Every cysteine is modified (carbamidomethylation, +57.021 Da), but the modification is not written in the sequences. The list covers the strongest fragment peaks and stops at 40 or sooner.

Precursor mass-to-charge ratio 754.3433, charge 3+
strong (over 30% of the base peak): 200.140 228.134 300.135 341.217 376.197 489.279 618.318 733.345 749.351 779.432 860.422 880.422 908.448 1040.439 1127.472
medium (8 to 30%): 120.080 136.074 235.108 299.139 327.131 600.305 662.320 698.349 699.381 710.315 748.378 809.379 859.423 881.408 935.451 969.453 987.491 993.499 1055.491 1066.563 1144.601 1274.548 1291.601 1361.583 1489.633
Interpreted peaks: 376.197 y3; 489.279 y4; 618.318 y5; 733.345 y6; 880.422 y7; 1040.439 y8; 1127.472 y9; 1274.548 y10; 1361.583 y11; 1489.633 y13; 228.134 b2; 341.217 b3; 987.491 b11; 600.305 y5-H2O; 969.453 b11-H2O; 200.140 a2; 235.108 internal-SF; 120.080 imm(F)
Ranking:
1. NLIGGESTGASFSCFDEINSR (99%)
Modifications: only the fixed ones | Formula: C94H145N27O36S | Calculated mass: 2260.0066 Da | Mass error: +0.6 ppm | Intensity explained: 58% | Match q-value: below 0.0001 | Precursor neutral mass: 2260.008 Da | Order taken from the database: N1-L2, G4-T8, G9-A10, N19-R21

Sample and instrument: Organism of origin: Sus scrofa domesticus. Sample details: material: spermatozoa. The enzyme used for digestion was trypsin. Spectra were acquired on TripleTOF 5600.